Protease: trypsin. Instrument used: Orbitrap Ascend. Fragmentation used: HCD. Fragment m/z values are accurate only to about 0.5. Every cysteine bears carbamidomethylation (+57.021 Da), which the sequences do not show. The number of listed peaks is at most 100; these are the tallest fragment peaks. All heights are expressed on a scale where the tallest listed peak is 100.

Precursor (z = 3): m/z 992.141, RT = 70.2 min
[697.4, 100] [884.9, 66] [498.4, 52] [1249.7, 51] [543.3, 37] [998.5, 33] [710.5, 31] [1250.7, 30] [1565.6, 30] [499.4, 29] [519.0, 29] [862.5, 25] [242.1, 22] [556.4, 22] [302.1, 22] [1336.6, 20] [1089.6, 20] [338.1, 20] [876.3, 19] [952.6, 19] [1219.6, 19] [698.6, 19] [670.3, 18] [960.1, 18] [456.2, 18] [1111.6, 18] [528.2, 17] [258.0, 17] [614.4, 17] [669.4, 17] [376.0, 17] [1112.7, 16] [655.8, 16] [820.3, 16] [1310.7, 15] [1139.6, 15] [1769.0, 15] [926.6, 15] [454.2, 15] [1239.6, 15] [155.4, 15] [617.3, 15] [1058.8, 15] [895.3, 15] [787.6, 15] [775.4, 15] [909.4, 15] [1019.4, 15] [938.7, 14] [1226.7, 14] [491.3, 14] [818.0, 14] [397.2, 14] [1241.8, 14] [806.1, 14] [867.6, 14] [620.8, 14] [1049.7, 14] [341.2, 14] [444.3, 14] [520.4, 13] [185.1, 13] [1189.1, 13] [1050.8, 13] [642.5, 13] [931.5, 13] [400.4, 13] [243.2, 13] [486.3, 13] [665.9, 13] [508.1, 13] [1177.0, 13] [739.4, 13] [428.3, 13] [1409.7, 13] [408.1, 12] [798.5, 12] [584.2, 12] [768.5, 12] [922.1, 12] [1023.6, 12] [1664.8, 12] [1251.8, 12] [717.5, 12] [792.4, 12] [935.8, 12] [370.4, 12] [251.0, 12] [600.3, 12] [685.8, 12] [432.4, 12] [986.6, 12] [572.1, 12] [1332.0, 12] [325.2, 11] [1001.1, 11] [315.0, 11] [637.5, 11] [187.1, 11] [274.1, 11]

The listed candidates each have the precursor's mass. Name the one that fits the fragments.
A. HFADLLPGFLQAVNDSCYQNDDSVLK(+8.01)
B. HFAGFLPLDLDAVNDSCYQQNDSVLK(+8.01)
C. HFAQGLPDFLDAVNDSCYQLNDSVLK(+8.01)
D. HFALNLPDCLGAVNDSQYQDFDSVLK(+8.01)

A (HFADLLPGFLQAVNDSCYQNDDSVLK(+8.01)).

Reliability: 99%
Peak assignments:
* 697.4 = b6+
* 1249.7 = y10+
* 998.5 = b9+
* 1250.7 = y10+ isotope
* 1565.6 = y13+
* 556.4 = b10++ or a5+
* 1336.6 = y11+
* 1089.6 = y9+
* 1111.6 = b10+
* 820.3 = b15++
* 1139.6 = y20++
* 926.6 = y8+
* 454.2 = y4+
* 1239.6 = b11+
* 1409.7 = b13+
* 798.5 = y7+
* 584.2 = b5+
* 1664.8 = y14+